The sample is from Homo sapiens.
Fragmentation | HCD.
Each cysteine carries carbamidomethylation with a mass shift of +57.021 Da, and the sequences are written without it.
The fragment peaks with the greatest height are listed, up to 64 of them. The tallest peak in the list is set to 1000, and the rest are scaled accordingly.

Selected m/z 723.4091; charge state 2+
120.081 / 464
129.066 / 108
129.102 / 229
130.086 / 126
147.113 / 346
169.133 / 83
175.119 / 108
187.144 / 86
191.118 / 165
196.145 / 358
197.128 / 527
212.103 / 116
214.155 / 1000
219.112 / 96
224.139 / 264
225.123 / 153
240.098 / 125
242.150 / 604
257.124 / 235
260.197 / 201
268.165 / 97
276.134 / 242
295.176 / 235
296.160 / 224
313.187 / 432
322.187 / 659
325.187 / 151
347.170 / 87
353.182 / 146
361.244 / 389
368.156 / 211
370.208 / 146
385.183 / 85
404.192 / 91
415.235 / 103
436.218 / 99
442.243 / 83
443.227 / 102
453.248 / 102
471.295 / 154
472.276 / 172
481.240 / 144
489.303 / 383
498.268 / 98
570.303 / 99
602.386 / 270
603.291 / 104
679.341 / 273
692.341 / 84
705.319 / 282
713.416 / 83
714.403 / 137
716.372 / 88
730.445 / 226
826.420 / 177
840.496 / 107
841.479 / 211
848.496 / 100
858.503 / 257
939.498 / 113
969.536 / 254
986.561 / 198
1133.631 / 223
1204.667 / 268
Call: QLAFQQQIQTLK
P(correct): 0.99
Mods: none
Formula: C65H108N18O19
Monoisotopic mass: 1444.8038 Da
Mass error: -0.1 ppm
Explained intensity: 70%
Protein's organism: Homo sapiens
Order taken from the database: Q1-L2
Annotated peaks: 120.081: imm F; 129.102: y_1-H2O; 130.086: y_1-NH3; 147.113: y_1; 191.118: int. AF-CO; 214.155: a_2; 219.112: int. AF; 224.139: b_2-H2O; 225.123: b_2-NH3; 242.150: b_2; 257.124: int. QQ; 260.197: y_2; 276.134: int. FQ; 295.176: b_3-H2O; 296.160: b_3-NH3; 313.187: b_3; 347.170: int. AFQ; 361.244: y_3; 370.208: int. QQI; 385.183: int. QQQ; 404.192: int. FQQ; 442.243: b_4-H2O; 443.227: b_4-NH3; 471.295: y_4-H2O; 472.276: y_4-NH3; 489.303: y_4; 498.268: int. QQQI; 570.303: b_5-H2O; 602.386: y_5; 713.416: y_6-NH3; 714.403: prec-H2O++; 716.372: b_6; 730.445: y_6; 826.420: b_7-H2O; 840.496: y_7-H2O; 841.479: y_7-NH3; 858.503: y_7; 939.498: b_8-H2O; 969.536: y_8-NH3; 986.561: y_8; 1133.631: y_9; 1204.667: y_10